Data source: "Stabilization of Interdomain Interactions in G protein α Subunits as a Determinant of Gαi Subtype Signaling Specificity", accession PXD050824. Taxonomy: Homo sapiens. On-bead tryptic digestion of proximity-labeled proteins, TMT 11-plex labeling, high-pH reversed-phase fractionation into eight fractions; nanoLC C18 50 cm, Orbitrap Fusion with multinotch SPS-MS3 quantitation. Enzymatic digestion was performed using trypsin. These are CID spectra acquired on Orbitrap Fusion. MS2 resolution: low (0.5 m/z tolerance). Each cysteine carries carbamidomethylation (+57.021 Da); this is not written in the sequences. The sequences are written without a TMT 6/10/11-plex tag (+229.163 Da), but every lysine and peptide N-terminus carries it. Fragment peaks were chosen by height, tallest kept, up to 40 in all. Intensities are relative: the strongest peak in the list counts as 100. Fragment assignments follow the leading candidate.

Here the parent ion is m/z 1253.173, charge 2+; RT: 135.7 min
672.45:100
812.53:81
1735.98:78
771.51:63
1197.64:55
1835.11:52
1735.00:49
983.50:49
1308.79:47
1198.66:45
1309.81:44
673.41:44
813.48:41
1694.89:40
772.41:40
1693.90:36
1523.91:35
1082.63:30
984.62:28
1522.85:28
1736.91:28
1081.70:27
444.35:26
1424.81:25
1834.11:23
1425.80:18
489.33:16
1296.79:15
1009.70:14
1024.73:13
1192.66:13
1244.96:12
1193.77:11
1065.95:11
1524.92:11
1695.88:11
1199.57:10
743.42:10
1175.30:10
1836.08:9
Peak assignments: b2 at 444.35 | y2 at 489.33 | b4 at 672.45 | b4 M+1 at 673.41 | a5 at 743.42 | b5 at 771.51 | b5 M+1 at 772.41 | y4 at 812.53 | y4 M+1 at 813.48 | b7 at 983.50 | b7 M+1 at 984.62 | y6 at 1024.73 | y7 at 1081.70 | b8 at 1082.63 | y8-NH3 at 1192.66 | y8-NH3 M+1 at 1193.77 | b9 at 1197.64 | b9 M+1 at 1198.66 | b10 at 1296.79 | y9 at 1308.79 | y9 M+1 at 1309.81 | b11 at 1424.81 | b11 M+1 at 1425.80 | y11 at 1522.85 | b14 at 1693.90 | b14 M+1 at 1694.89 | y13 at 1735.00 | y14 at 1834.11
Putative peptide: VDIDVPDVDVQGPDWHLK
Confidence: 0.99
PTMs: only the fixed ones; Formula: C108[13C]8H179N25[15N]2O34; Matched intensity: 78%; Bond coverage: 11 of 17; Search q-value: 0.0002; From protein: Neuroblast differentiation-associated protein AHNAK (AHNAK, Q09666); Organism: Homo sapiens; Precursor neutral mass: 2504.331 Da; Residues whose order the peaks leave open: V1-D2, I3-D4, P6-D7, P13-D14, W15-H16, L17-K18